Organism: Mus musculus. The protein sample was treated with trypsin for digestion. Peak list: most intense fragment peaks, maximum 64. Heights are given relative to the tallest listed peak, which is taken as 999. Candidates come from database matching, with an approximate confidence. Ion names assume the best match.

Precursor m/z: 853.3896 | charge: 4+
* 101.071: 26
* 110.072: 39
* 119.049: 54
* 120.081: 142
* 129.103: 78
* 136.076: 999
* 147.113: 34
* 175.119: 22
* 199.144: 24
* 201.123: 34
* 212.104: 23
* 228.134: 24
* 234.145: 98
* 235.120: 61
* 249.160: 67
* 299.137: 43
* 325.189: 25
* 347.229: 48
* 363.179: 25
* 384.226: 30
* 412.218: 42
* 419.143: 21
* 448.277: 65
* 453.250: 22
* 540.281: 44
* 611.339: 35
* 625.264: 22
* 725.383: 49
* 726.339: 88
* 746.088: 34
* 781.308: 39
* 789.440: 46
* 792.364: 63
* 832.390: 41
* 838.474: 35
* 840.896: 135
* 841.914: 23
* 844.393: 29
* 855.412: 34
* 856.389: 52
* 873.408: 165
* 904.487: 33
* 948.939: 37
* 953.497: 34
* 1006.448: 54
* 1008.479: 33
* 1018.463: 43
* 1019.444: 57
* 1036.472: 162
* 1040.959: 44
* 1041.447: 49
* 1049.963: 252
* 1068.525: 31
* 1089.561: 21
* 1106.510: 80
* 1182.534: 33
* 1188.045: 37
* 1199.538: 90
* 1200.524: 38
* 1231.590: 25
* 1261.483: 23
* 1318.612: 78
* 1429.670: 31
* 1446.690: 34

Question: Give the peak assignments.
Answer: y1 147.113, y2 234.145, y3 347.229, y4 448.277, y5 611.339, y6 725.383, y7 838.474, y8 953.497, y9 1068.525, y10 1231.590, y11 1318.612, y12 1446.690, y13^2 792.364, y14^2 840.896, y16^2 948.939, y17^2 1006.448, y18^2 1049.963, y19^2 1106.510, y20^2 1188.045, b3 299.137, b4 412.218, b5 540.281, b7 726.339, b8 873.408, b9 1036.472, b10 1199.538, y1-H2O 129.103, y12-NH3 1429.670, y14-NH3^2 832.390, y18-H2O^2 1040.959, y18-NH3^2 1041.447, b8-H2O 855.412, b8-NH3 856.389, b9-H2O 1018.463, b9-NH3 1019.444, a4 384.226, a9 1008.479, IS internal 201.123, PN internal 212.104, NI internal 228.134, PH internal 235.120, PNI internal 325.189, PHQ internal 363.179, SDDT internal 419.143, immonium Q 101.071, immonium H 110.072, immonium F 120.081, immonium Y 136.076

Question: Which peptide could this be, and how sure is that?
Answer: SPNIQGEFYYISDDTPHQSYDDLNYTLSK
Confidence: 99%

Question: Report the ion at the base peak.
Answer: m/z 136.076: immonium Y, the immonium ion of tyrosine.

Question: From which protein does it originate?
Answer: 3 beta-hydroxysteroid dehydrogenase/Delta 5-->4-isomerase type 3 (Hsd3b3, P26150), residues 246 to 274 (other genes whose proteins hold it: 1).

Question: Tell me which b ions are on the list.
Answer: b3, b4, b5, b7, b8, b9 and b10.